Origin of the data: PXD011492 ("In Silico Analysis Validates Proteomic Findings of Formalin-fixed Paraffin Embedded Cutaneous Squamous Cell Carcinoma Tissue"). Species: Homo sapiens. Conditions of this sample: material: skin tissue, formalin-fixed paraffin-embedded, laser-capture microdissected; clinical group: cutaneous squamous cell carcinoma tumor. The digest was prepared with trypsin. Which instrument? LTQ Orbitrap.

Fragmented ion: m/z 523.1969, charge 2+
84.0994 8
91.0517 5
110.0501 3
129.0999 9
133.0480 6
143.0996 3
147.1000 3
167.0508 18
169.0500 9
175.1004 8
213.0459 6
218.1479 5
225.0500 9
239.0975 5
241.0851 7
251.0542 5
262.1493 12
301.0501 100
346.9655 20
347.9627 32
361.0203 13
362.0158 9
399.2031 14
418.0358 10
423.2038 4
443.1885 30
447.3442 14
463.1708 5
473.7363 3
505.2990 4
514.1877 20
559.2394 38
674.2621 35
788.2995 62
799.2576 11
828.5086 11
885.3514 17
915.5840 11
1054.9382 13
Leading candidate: C(cam)PNDC(cam)HSR (99%)
Elemental formula: C38H60N16O15S2 | Calculated monoisotopic mass: 1044.3865 Da | Precursor error: -7.0 ppm | Bonds covered: 6 of 7 | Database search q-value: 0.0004 | Neutral mass: 1044.379 Da | Order not shown by the fragments: S7-R8
Peak labels:
262.1493,y2
399.2031,y3
443.1885,y7++
514.1877,precursor-H2O++
559.2394,y4
674.2621,y5
788.2995,y6
885.3514,y7